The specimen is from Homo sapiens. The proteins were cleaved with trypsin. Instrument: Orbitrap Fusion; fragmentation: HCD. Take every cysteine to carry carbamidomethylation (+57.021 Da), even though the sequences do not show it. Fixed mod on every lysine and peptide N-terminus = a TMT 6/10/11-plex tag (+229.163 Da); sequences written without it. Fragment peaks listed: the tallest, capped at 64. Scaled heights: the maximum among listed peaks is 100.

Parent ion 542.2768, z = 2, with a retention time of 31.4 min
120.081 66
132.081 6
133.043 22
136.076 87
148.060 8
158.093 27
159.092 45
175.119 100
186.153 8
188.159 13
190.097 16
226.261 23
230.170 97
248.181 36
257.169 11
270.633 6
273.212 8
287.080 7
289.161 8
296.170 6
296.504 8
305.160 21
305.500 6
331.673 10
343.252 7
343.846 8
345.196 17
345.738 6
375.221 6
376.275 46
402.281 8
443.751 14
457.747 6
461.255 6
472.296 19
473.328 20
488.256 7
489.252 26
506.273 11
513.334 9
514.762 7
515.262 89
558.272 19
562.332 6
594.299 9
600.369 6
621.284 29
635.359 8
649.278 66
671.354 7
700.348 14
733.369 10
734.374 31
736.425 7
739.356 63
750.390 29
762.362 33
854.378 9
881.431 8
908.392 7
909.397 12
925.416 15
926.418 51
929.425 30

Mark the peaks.
175.119 y1 +R
739.356 y6
345.196 b1 +D
489.252 b3 +GS
649.278 b4 +C
762.362 b5 +L
158.093 y1-NH3
305.160 y2-NH3
461.255 a3
621.284 a4
120.081 Imm-F
133.043 Imm-C(cam)
230.170 tag ion

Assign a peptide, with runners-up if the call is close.
DGSCLFR 0.95

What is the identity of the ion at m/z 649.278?
The signal at m/z 649.278 corresponds to b4, namely the first 4 residues (DGSC), charge 1+.